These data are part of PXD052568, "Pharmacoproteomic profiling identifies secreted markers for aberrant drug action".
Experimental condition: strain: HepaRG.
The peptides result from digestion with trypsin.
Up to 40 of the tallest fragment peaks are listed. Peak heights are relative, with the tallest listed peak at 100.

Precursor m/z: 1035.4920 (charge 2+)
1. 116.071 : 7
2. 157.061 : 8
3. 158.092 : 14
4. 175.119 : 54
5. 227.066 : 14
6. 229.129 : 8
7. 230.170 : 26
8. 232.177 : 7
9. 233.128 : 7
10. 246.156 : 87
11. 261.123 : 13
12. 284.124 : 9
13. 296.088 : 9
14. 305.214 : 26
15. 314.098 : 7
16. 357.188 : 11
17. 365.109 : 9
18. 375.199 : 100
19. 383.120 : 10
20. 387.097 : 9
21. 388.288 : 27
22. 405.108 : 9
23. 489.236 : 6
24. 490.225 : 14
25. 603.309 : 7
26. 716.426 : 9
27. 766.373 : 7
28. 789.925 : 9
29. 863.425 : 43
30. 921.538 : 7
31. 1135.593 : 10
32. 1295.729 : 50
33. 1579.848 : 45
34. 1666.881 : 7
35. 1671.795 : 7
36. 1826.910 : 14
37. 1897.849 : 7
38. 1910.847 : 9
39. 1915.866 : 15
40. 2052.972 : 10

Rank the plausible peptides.
- EDC[Carbamidomethyl]SPADK[TMTpro]PYIDEAR [0.99]

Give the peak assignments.
  375.20 y3
  246.16 y2
  175.12 y1
  1295.73 y8
  863.43 y7
  305.21 cleaved tag
  490.23 y4
  227.07 b2-18
  158.09 y1-17
  261.12 int(PY)
  357.19 y3-18
  789.93 y11^2
  405.11 b3
  387.10 b3-18
  284.12 int(PAD)
  716.43 int(PADK[TMTpro])
  229.13 y2-17
  233.13 int(PY-28)
  603.31 y5
  766.37 y6
  489.24 int(PYID)

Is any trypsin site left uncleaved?
There are none.

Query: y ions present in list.
y1, y2, y3, y4, y5, y6, y7, y8 and y11.

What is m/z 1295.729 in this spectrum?
Peak at m/z 1295.729, assigned y8: the last 8 residues (KPYIDEAR), charge 1+.